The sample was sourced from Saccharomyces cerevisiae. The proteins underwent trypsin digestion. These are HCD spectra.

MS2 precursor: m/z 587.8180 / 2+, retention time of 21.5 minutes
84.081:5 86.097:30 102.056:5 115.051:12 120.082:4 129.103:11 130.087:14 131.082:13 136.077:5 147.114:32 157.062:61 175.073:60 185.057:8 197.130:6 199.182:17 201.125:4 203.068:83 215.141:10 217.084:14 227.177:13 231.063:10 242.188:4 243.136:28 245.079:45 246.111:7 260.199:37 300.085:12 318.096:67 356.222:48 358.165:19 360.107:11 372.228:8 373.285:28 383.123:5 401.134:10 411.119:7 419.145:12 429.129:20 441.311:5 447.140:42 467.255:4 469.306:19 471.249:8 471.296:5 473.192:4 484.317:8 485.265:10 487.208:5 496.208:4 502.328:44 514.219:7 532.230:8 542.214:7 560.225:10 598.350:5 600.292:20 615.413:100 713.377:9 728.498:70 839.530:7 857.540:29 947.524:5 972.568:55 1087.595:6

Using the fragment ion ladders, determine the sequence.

Precursor record: m/z 587.8180 | charge 2+ | neutral mass 1173.621 Da.

Reading from the C-terminal end, the y series starts at water plus a proton (19.018):
y1 147.114: +128.096 = K
y2 260.199: +113.085 = L/I
y3 373.285: +113.086 = L/I
y4 502.328: +129.043 = E
y5 615.413: +113.085 = L/I
y6 728.498: +113.085 = L/I
y7 857.540: +129.042 = E
y8 972.568: +115.028 = D
y9 1087.595: +115.027 = D
Subtract the last y ion from the whole peptide (MH+): 87.03 = S

b series, N-terminal residue first, counted from a proton (1.007):
b2 203.068: +202.061 = a mass that would fit A + M, or D + S
b3 318.096: +115.028 = D
b4 447.140: +129.044 = E
b5 560.225: +113.085 = L/I

The matching sequence is SDDEIIEIIK, which has a calculated mass of 1173.613 Da. Telling L from I takes more than these masses.

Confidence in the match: almost certain, 99%
Annotation:
84.081,imm. K-NH3
86.097,imm. L/I
102.056,imm. E
129.103,y_1-H2O
130.087,y_1-NH3
147.114,y_1
175.073,a_2
185.057,b_2-H2O
199.182,II-CO internal
203.068,b_2
215.141,EI-CO internal
217.084,DE-CO internal
227.177,II internal
231.063,DD internal
242.188,y_2-H2O
243.136,EI internal
245.079,DE internal
260.199,y_2
300.085,b_3-H2O
318.096,b_3
356.222,EII internal
358.165,DEI internal
360.107,DDE internal
373.285,y_3
419.145,a_4
429.129,b_4-H2O
447.140,b_4
469.306,IIEI internal
471.249,DEII internal
473.192,DDEI internal
484.317,y_4-H2O
485.265,EIIE internal
502.328,y_4
532.230,a_5
542.214,b_5-H2O
560.225,b_5
615.413,y_5
728.498,y_6
839.530,y_7-H2O
857.540,y_7
972.568,y_8
1087.595,y_9